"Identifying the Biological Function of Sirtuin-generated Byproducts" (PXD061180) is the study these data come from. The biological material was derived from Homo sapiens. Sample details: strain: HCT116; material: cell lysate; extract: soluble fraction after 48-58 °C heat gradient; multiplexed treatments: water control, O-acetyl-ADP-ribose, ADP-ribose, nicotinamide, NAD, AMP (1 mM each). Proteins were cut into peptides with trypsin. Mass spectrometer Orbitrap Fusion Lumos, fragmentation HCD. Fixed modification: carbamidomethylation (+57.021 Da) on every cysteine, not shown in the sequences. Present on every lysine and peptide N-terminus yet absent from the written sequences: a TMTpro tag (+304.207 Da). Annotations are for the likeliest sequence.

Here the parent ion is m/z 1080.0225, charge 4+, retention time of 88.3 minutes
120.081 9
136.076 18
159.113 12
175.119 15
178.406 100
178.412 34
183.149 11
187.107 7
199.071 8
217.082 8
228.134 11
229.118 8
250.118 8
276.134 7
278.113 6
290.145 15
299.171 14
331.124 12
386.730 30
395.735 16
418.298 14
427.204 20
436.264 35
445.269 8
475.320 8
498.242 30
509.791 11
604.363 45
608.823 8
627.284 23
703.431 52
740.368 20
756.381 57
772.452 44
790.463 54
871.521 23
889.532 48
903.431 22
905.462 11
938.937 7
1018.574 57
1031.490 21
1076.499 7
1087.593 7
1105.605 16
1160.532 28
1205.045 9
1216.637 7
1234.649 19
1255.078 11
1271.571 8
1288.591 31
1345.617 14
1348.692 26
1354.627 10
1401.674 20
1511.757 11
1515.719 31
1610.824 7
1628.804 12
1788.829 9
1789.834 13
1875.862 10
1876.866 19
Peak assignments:
  175.119 y1
  290.145 y2
  427.204 y3
  498.242 y4
  627.284 y5
  740.368 y6
  903.431 y7
  1031.490 y8
  1160.532 y9
  1288.591 y10
  1401.674 y11
  1515.719 y12
  1628.804 y13
  1788.829 y14
  1875.862 y15
  1205.045 y19++
  418.298 b1
  475.320 b2
  604.363 b3
  703.431 b4
  790.463 b5
  889.532 b6
  1018.574 b7
  1105.605 b8
  1234.649 b9
  1348.692 b10
  1511.757 b11
  1610.824 b12
  1271.571 y10-NH3
  1345.617 y22-NH3++
  772.452 b5-H2O
  871.521 b6-H2O
  1087.593 b8-H2O
  1216.637 b9-H2O
  159.113 int(VS-CO)
  187.107 int(VS)
  199.071 int(ES-H2O)
  217.082 int(ES)
  228.134 int(VQ)
  229.118 int(EV)
  250.118 int(NY-CO)
  276.134 int(FQ)
  278.113 int(NY)
  299.171 int(VQA)
  331.124 int(SEN)
  120.081 Imm-F
  136.076 Imm-Y
  1789.834 y14 iso1
  1876.866 y15 iso1
First choice: LGEVSVESENYVQAVEEFQSCLNLQEQYLEAHDR
Assignment confidence: near certain
Elemental formula: C180[13C]7H287N47[15N]2O66S; Mass error: +2.4 ppm; Matched intensity: 73%; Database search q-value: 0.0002; Taxon: Homo sapiens